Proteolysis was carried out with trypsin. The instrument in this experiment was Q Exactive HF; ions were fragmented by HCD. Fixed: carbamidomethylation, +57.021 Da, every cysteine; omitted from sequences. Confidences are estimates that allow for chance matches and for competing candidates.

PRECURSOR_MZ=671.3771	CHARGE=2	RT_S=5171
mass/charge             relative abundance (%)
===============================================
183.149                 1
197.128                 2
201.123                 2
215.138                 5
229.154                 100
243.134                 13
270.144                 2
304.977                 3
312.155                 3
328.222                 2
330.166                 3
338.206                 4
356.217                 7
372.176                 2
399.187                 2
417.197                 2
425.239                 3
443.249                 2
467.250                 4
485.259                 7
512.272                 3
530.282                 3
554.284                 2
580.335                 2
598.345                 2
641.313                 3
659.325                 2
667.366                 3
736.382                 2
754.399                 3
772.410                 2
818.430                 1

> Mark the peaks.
{"y2": 229.154, "y3": 328.222, "b2": 243.134, "b3": 356.217, "b4": 485.259, "b5": 598.345, "b7": 772.410, "b3-H2O": 338.206, "b4-H2O": 467.250, "b5-H2O": 580.335, "b6-H2O": 667.366, "b7-H2O": 754.399, "a2": 215.138, "VP internal": 197.128, "LS internal": 201.123, "ELS-H2O internal": 312.155, "ELS internal": 330.166, "ELSS internal": 417.197, "LELS internal": 443.249}

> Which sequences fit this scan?
ELLELSSLEVPL - 99%

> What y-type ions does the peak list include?
y2 and y3.

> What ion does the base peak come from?
Ion y2 is the peak at m/z 229.154: the last 2 residues (PL), charge 1+.

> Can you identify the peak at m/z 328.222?
m/z 328.222 is y3: the last 3 residues (VPL), charge 1+.